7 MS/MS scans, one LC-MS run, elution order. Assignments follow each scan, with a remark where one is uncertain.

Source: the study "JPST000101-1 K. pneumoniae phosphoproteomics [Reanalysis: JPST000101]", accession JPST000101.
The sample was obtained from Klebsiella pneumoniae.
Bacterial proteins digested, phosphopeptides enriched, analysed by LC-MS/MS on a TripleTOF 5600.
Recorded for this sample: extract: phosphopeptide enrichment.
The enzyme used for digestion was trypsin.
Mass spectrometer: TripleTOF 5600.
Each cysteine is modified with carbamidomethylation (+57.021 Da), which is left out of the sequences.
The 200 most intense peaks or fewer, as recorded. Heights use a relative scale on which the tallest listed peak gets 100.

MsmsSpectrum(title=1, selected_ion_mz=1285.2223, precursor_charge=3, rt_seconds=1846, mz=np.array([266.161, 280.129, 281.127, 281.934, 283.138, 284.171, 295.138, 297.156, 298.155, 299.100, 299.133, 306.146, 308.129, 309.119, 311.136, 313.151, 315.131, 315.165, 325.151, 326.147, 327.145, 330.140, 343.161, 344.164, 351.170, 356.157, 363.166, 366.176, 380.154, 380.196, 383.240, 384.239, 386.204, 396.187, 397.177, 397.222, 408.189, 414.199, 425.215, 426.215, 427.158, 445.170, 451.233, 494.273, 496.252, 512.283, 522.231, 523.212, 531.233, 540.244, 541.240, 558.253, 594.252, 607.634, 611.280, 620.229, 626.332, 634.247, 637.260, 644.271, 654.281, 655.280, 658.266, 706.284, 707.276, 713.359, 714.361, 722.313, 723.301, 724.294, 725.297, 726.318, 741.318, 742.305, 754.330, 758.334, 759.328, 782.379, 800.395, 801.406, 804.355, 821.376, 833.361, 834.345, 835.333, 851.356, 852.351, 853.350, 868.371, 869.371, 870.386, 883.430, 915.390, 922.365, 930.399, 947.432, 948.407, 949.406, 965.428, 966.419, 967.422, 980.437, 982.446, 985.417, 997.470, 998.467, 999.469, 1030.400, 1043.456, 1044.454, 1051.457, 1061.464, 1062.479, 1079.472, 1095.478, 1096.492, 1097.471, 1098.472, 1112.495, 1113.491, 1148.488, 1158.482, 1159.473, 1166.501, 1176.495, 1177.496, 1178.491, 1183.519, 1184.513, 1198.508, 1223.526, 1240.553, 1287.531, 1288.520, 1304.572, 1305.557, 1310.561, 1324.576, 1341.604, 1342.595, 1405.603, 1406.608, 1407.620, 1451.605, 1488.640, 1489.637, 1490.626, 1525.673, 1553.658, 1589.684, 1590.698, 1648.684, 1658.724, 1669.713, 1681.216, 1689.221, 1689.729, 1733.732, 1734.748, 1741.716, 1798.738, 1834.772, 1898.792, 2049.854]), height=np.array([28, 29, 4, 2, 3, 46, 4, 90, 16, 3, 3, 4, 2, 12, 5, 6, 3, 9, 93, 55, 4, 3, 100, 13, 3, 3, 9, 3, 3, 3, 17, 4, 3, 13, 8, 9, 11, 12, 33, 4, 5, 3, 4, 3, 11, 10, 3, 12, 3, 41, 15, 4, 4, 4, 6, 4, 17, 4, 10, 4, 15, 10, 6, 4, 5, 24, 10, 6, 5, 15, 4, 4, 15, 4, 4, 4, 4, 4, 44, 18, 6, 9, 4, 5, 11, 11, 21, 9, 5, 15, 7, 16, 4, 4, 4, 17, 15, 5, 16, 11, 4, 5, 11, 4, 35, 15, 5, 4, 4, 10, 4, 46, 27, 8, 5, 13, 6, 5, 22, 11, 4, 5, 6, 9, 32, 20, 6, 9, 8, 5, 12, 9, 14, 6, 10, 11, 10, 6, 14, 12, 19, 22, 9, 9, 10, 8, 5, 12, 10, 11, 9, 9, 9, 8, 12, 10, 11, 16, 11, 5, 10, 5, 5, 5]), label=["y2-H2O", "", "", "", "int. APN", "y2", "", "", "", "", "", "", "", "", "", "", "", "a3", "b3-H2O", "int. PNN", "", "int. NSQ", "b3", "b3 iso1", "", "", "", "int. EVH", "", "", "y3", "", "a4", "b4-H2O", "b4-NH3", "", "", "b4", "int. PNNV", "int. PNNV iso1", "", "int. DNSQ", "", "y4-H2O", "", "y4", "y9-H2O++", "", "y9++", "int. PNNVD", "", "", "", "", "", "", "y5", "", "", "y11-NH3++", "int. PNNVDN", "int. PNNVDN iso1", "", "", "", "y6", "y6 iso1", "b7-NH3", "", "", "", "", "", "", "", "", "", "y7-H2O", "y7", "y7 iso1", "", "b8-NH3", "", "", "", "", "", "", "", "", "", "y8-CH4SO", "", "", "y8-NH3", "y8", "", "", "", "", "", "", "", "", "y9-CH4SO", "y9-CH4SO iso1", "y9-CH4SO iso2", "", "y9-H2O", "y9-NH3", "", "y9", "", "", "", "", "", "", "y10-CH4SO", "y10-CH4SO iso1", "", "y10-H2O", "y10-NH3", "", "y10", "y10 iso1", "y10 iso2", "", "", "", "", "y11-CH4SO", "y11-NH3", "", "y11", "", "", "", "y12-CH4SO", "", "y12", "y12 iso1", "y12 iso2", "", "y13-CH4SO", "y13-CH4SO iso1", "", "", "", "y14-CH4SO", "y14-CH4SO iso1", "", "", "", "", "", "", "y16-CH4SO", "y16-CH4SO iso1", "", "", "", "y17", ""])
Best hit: ENVAPNNVDNSQINSGSGGTTGSTM[Oxidation]TQDNM[Oxidation]SSNEVHK 0.90
Formula: C149H241N49O67S2 | Share of listed intensity explained: 56% | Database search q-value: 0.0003 | Protein match: Putative homeobox protein (FME62_09190, A0A1B2ZHX9)

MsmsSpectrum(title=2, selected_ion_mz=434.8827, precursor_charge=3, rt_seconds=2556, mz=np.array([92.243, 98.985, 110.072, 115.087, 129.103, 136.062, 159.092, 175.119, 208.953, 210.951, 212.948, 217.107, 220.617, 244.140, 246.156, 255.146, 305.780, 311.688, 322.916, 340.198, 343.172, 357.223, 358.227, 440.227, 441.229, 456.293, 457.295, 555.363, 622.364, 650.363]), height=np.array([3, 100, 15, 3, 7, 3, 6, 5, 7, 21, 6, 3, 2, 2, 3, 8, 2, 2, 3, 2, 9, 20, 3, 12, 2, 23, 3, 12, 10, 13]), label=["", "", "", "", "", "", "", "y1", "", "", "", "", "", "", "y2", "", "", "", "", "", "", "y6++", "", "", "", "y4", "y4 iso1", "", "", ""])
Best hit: KT[Phospho]LS[Phospho]RTLPAR 0.35; alternatively KT[Phospho]LSRT[Phospho]LPAR 0.10
The fragments leave the site open.

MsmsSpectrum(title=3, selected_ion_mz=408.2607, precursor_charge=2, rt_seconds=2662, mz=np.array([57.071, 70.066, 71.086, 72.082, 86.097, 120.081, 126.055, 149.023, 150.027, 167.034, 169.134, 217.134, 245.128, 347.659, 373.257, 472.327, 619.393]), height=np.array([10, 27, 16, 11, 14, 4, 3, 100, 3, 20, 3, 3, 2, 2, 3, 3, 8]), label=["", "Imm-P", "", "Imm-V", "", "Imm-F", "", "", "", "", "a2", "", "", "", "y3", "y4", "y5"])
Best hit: VPFVVVR 0.80

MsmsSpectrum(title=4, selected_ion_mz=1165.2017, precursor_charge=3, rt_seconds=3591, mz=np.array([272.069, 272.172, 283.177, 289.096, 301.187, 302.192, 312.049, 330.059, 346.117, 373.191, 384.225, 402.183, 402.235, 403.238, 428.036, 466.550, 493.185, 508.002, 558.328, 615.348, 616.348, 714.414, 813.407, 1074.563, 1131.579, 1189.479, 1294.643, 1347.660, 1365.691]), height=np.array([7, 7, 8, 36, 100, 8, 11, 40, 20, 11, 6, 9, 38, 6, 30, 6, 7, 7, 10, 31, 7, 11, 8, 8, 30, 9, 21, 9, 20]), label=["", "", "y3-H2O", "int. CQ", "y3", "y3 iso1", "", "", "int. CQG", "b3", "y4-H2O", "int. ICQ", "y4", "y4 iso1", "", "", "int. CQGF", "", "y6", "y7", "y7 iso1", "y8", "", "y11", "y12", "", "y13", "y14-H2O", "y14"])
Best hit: VICQGFTGSQGTFHS[Phospho]EQAIAYGTQMVGGVTPGK 0.30; alternatively VICQGFTGS[Phospho]QGTFHSEQAIAYGTQMVGGVTPGK 0.30; alternatively VICQGFTGSQGT[Phospho]FHSEQAIAYGTQMVGGVTPGK 0.15; alternatively VICQGFT[Phospho]GSQGTFHSEQAIAYGTQMVGGVTPGK 0.15
The fragments leave the site open.

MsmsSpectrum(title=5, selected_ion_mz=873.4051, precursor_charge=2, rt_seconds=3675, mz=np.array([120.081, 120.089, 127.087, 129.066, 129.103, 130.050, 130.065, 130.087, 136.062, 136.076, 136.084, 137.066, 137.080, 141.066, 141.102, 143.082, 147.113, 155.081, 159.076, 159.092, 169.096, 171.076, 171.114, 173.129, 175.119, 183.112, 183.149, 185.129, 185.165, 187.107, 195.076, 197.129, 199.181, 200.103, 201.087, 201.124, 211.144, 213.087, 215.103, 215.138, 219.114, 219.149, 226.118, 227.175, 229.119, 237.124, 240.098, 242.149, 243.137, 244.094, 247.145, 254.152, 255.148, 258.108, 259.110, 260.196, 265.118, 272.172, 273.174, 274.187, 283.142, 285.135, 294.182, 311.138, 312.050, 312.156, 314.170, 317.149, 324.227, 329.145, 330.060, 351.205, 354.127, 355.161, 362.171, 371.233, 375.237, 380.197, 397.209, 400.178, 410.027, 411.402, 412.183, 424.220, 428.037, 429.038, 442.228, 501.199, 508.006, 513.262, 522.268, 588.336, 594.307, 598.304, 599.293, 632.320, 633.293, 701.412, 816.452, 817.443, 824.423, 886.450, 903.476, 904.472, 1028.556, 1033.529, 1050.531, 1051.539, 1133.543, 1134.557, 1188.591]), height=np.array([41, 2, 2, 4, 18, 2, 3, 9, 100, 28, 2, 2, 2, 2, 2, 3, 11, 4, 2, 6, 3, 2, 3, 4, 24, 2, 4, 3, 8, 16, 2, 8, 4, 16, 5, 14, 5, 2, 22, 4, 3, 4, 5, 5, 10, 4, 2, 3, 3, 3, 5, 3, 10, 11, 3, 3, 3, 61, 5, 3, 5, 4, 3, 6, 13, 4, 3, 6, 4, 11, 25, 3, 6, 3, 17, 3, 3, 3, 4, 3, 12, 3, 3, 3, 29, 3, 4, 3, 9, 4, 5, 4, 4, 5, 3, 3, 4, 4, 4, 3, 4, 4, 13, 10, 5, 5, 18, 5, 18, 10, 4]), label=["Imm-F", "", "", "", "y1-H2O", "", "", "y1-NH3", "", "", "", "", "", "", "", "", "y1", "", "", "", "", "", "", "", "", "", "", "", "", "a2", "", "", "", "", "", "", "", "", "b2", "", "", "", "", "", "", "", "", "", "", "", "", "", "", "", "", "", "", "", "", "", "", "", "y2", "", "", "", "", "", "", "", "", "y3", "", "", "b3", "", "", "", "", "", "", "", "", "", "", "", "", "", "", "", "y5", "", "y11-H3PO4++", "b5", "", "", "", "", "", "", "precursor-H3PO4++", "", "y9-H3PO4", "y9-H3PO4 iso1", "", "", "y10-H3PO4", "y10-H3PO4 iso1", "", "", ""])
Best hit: DVFVHFS[Phospho]AIQGNGFK 0.95
Formula: C78H113N20O24P | Share of listed intensity explained: 23% | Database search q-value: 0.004 | Protein match: Cold shock protein CspC (cspC, W9BPN2)

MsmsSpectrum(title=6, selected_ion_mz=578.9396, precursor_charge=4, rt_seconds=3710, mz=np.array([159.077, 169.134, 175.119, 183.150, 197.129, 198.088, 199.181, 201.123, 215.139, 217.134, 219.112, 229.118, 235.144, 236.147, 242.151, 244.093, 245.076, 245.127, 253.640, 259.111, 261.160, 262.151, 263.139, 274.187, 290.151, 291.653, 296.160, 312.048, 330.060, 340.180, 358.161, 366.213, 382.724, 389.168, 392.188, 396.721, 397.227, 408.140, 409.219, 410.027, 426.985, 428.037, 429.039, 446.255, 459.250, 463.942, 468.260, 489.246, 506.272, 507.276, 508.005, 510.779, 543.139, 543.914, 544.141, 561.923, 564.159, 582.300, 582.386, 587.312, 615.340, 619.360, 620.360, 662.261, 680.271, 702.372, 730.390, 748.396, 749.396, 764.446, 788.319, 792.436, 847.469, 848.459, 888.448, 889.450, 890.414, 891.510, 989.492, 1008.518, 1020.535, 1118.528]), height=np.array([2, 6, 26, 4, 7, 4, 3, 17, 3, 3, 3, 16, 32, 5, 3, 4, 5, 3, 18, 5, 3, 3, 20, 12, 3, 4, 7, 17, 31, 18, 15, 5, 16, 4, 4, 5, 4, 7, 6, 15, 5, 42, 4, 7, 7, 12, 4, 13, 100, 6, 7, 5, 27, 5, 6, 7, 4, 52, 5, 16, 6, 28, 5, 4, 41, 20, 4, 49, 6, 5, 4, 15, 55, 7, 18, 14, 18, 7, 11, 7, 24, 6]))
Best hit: no peptide assigned

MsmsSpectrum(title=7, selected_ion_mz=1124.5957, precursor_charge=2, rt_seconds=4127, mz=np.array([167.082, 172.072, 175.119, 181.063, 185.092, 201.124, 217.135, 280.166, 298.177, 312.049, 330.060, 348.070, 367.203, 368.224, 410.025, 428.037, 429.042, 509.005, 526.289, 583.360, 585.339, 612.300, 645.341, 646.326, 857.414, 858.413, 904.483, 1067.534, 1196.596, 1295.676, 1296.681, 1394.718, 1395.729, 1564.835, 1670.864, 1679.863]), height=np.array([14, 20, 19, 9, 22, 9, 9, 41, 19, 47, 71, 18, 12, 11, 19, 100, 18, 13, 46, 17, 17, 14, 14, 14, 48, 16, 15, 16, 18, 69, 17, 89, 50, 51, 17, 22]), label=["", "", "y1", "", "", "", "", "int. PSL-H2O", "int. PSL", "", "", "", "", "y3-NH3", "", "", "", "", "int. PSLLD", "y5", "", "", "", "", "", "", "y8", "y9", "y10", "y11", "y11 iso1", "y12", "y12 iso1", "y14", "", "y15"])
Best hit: ASPSLLDGIVVEYYGTPTPLR 0.90
Formula: C103H162N24O32 | Share of listed intensity explained: 49% | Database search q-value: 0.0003